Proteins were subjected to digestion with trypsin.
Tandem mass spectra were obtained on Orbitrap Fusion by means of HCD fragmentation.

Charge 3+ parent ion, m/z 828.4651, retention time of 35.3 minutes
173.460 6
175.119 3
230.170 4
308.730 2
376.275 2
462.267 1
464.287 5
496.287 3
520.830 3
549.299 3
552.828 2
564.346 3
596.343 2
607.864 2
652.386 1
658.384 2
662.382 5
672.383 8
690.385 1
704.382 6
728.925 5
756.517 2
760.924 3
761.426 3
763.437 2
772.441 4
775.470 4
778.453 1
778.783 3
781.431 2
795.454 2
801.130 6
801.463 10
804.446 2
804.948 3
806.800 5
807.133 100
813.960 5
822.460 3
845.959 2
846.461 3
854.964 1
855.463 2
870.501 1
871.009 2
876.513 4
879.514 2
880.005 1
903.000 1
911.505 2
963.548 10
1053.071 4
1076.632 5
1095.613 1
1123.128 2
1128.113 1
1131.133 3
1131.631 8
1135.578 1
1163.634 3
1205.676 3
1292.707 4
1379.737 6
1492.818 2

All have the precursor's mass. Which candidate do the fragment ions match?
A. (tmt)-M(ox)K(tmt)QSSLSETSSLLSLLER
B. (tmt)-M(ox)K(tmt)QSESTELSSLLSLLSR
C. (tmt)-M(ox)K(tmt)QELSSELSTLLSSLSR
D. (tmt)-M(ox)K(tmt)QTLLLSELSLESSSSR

C; (tmt)-M(ox)K(tmt)QELSSELSTLLSSLSR. The number of matched b and y ions is 1 for A, 1 for B, 20 for C and 3 for D.

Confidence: near certain
Labelled peaks: 175.119 = y1 | 230.170 = tag ion | 462.267 = y4 | 496.287 = b4++ | 549.299 = y5 | 552.828 = b5++ | 596.343 = b6++ | 662.382 = y6 | 704.382 = b8++ | 760.924 = b9++ | 761.426 = b9++ M+1 | 775.470 = y7 | 804.446 = b10++ | 804.948 = b10++ M+1 | 807.133 = precursor-CH4SO+++ | 822.460 = precursor-H2O+++ | 845.959 = b11-H2O++ | 846.461 = b11-H2O++ M+1 | 854.964 = b11++ | 855.463 = b11++ M+1 | 876.513 = y8 | 903.000 = b12-NH3++ | 911.505 = b12++ | 963.548 = y9 | 1076.632 = y10 | 1205.676 = y11 | 1292.707 = y12 | 1379.737 = y13 | 1492.818 = y14